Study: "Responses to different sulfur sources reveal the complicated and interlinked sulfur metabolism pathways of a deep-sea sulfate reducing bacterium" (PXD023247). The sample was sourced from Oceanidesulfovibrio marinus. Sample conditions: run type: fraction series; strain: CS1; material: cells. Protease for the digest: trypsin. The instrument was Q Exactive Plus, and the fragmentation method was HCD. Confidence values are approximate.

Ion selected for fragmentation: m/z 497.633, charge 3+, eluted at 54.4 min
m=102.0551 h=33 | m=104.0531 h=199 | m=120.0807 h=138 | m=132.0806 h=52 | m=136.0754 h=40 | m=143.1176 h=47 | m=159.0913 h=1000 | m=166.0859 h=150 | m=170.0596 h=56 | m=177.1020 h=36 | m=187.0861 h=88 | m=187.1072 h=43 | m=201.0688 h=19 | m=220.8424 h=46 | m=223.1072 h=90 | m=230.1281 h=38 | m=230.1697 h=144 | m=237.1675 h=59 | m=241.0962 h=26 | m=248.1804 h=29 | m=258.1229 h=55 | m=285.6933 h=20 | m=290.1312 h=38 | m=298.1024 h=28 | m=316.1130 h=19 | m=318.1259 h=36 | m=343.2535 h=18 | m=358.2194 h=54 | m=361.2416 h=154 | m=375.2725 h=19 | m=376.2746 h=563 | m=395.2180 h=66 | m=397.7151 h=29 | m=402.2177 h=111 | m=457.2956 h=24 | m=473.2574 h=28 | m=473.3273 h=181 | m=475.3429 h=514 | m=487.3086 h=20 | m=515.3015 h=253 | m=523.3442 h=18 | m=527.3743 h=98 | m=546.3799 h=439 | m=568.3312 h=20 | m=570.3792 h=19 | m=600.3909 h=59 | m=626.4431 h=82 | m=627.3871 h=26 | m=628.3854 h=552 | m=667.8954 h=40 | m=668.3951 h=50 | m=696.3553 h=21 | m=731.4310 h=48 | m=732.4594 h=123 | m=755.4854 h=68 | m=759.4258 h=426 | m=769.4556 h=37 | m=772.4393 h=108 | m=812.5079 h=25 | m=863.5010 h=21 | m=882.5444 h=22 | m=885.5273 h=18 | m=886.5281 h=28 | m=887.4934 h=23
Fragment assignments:
ion	m/z
y1 +K(tmt)	376.2746
y2 +V	475.3429
y3 +A	546.3799
y4 +W	732.4594
y5 +M	863.5010
b2 +(tmt)-GD	402.2177
b3 +L	515.3015
b4 +L	628.3854
b5 +M	759.4258
y4-NH3 2+	358.2194
a3	487.3086
a4	600.3909
a5	731.4310
internal-WA-CO	230.1281
internal-WA	258.1229
internal-MW-CO	290.1312
internal-MW	318.1259
immonium M	104.0531
immonium W	159.0913
intact tag	230.1697
Call: (tmt)-GDLLMWAVK(tmt)
Chance of being right: 99%
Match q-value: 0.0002
From protein: Efflux RND transporter periplasmic adaptor subunit (DQK91_01460, A0A6P1ZQ27)
Residues: 310-318
Organism: Oceanidesulfovibrio marinus
Neutral mass: 1489.877 Da
Residues the ladder does not order: G1-D2